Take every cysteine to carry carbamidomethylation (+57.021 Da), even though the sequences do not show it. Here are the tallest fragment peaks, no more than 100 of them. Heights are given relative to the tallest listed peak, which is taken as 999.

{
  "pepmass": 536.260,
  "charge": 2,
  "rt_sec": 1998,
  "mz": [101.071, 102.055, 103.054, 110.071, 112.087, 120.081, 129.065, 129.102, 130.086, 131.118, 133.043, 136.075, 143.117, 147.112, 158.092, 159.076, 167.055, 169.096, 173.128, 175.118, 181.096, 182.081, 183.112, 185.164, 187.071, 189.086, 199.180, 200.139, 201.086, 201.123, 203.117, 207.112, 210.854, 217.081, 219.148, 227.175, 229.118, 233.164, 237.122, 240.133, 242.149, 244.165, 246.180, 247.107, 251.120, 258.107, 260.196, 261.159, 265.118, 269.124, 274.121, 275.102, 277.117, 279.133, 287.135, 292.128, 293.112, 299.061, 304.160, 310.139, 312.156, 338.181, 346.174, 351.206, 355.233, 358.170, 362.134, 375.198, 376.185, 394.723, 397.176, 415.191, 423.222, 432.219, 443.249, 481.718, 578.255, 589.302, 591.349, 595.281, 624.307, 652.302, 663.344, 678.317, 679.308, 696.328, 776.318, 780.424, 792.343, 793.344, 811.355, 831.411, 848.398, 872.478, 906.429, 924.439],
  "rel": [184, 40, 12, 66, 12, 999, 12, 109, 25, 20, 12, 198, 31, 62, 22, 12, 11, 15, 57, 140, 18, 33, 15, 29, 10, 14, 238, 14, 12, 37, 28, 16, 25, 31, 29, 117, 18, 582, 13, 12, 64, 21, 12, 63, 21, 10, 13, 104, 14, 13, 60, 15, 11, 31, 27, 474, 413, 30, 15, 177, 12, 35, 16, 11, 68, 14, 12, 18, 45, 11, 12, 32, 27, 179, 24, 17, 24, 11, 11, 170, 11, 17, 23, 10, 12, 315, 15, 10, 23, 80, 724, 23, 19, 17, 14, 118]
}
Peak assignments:
175.12,y1
304.16,y2
375.20,y3
432.22,y4
595.28,y5
696.33,y6
811.36,y7
924.44,y8
261.16,b2
376.19,b3
158.09,y1-NH3
287.14,y2-NH3
415.19,y4-NH3
578.26,y5-NH3
678.32,y6-H2O
793.34,y7-H2O
397.18,y7-H2O²⁺
906.43,y8-H2O
679.31,b6-H2O
233.16,a2
101.07,internal GA-CO
129.07,internal GA
189.09,internal DT-CO
201.09,internal AE
201.12,internal LD-CO
217.08,internal DT
229.12,internal LD
237.12,internal TY-CO
247.11,internal TY-H2O
258.11,internal GAE
265.12,internal TY
292.13,internal YGA
102.06,immonium E
112.09,immonium R-NH3
120.08,immonium F
136.08,immonium Y
Putative peptide: FLDTYGAER, 99%
Mods: none
Theoretical neutral mass: 1070.5033 Da
Explained intensity: 67%
Bond coverage: 8 of 8
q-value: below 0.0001
Measured neutral mass: 1070.505 Da
Order taken from the database: none

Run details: The sample originates from Actinia fragacea. Experimental condition: material: nematocysts; extract: SDT buffer protein extract, trypsin digest. Proteolytic enzyme: trypsin. The mass spectrometer used for acquisition was Q Exactive HF.